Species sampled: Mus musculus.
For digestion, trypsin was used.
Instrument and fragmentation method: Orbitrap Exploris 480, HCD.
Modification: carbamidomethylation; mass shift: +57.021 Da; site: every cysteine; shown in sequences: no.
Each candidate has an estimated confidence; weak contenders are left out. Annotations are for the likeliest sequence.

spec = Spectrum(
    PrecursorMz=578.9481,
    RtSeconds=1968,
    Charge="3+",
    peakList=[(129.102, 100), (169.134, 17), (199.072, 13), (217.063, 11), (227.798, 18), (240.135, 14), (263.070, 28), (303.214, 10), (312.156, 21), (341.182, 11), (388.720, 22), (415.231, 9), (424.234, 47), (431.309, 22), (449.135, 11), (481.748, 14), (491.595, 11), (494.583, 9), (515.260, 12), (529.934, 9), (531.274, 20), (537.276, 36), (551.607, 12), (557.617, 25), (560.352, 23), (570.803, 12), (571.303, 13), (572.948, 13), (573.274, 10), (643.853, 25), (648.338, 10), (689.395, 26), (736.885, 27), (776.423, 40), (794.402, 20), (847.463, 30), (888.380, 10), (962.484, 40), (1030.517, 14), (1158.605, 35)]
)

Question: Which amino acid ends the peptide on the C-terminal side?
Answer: K (lysine).

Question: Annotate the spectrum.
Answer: 303.21 y2 +RK; 431.31 y3 +K; 560.35 y4 +E; 689.40 y5 +E; 776.42 y6 +S; 388.72 y6^2; 847.46 y7 +A; 424.23 y7^2; 962.48 y8 +D; 481.75 y8^2; 531.27 y9^2 +V; 1158.61 y10 +P; 643.85 y11^2 +K; 736.89 y13^2 +GE; 491.60 y13^3; 794.40 y14^2 +D; 529.93 y14^3; 263.07 b2 +M[+15.9949]D; 449.14 b4 +GE; 888.38 b8; 129.10 y1-H2O; 415.23 y7-H2O^2; 570.80 y10-H2O^2; 571.30 y10-NH3^2; 199.07 b2-CH4SO; 557.62 precursor-CH4SO^3; 572.95 precursor-H2O^3; 573.27 precursor-NH3^3; 312.16 internal PVD

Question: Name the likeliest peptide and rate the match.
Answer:
#1 M[+15.9949]DGEKPVDASEEKRK (firm, 99%)